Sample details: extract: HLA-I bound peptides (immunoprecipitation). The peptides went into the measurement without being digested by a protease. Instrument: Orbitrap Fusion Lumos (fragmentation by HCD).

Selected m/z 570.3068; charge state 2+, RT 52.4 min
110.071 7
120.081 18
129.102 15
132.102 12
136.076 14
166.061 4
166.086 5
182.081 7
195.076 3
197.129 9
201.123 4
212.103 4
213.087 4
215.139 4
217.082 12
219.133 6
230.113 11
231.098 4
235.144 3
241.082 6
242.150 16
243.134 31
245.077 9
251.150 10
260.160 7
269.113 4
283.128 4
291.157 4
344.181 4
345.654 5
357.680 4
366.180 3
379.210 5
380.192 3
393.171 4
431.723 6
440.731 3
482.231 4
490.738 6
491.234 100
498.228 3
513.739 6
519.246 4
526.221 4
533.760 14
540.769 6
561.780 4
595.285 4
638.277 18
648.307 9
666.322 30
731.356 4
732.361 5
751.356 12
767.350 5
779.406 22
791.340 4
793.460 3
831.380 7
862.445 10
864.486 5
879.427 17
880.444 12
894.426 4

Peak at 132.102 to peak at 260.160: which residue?
That is a gap of 128.058, so it matches glutamine (Q) (residue mass 128.059).

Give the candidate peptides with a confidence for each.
{"IHQESALTQL": "very high"}

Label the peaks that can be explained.
y2-NH3 243.134, b6 666.322, b7 779.406, y2-H2O 242.150, ES internal 217.082, y1 132.102, TQ internal 230.113, b2 251.150, b8-H2O 862.445, LT-H2O internal 197.129, b6-H2O 648.307, Imm-H 110.071, y2 260.160, b8-H2O++ 431.723, b3 379.210, y3-NH3 344.181, LT internal 215.139, TQ-H2O internal 212.103, b5 595.285, b8++ 440.731

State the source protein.
Transmembrane protein 176B (TMEM176B, Q3YBM2), residues 27 to 36.

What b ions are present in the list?
b2, b3, b5, b6, b7 and b8.